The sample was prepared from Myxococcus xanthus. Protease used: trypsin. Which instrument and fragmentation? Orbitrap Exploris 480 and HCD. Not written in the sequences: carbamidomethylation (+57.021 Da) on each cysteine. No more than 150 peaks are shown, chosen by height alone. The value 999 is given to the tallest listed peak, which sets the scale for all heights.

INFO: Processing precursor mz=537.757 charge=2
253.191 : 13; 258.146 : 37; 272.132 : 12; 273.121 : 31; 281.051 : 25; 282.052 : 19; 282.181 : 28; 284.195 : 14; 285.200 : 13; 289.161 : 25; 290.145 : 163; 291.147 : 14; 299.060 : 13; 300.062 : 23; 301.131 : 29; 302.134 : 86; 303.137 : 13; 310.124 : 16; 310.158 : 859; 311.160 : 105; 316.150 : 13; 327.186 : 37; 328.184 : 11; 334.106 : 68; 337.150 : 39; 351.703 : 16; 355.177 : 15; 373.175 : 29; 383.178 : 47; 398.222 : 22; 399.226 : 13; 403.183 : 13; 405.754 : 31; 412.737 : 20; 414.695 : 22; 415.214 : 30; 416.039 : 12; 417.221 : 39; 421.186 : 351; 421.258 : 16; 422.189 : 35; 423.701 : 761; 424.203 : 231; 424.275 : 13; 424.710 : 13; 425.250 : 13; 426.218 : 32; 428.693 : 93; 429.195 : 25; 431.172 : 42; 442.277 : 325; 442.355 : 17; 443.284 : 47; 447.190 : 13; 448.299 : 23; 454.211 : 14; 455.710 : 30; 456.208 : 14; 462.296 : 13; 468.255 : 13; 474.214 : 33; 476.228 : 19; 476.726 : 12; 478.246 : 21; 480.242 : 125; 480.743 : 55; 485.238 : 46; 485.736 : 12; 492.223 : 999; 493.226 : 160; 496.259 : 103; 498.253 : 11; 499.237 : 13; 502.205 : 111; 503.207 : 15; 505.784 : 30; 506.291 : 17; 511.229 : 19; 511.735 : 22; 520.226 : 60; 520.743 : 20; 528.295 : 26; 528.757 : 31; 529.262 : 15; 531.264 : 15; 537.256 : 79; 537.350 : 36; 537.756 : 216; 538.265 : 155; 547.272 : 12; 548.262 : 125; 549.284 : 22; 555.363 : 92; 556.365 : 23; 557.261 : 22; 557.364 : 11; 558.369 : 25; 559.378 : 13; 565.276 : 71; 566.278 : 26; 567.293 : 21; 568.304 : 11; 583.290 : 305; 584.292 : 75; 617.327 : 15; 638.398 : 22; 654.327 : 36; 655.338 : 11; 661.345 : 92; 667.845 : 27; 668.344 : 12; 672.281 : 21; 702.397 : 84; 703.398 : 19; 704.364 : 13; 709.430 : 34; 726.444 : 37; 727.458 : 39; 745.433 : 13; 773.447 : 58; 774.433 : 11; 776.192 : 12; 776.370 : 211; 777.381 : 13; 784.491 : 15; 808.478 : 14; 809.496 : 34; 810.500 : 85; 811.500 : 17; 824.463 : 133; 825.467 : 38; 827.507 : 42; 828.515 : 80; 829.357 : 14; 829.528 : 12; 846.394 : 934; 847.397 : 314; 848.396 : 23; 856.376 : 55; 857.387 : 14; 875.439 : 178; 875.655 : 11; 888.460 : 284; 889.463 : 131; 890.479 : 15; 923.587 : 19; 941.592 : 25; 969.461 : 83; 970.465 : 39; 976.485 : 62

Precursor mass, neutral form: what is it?
1073.499 Da, which is the difference m/z − 1.00728 multiplied by 2.

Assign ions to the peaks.
290.145 y2 +DR, 421.186 y3 +M, 492.223 y4 +A, 846.394 y5 +K[+226.0776], 423.701 y5++, 480.242 y6++ +I, 583.290 b3 +DIK[+226.0776], 654.327 b4 +A, 272.132 y2-H2O, 273.121 y2-NH3, 474.214 y4-H2O, 414.695 y5-H2O++, 565.276 b3-H2O, 528.757 p-H2O++, 537.756 p++, 398.222 int(K[+226.0776]A-CO), 426.218 int(K[+226.0776]A), 557.261 int(K[+226.0776]AM), 672.281 int(K[+226.0776]AMD), 291.147 y2 M+1, 399.226 int(K[+226.0776]A-CO) M+1, 422.189 y3 M+1, 424.203 y5++ M+1, 480.743 y6++ M+1, 493.226 y4 M+1, 529.262 p-H2O++ M+1, 566.278 b3-H2O M+1, 584.292 b3 M+1, 847.397 y5 M+1, 848.396 y5 M+2

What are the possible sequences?
DIK[+226.0776]AMDR
Estimated confidence: fairly high
Lower-ranked matches: none

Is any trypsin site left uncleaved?
None present.

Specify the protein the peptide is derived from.
diguanylate cyclase (HNV28_36875, A0A7Y4IR32), residues 466 to 472; it is shared, with other genes numbering 1.

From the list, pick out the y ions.
y2, y3, y4, y5 and y6.

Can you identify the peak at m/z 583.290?
m/z: 583.290 | Ion: b3 | Description: the first 3 residues (DIK), charge 1+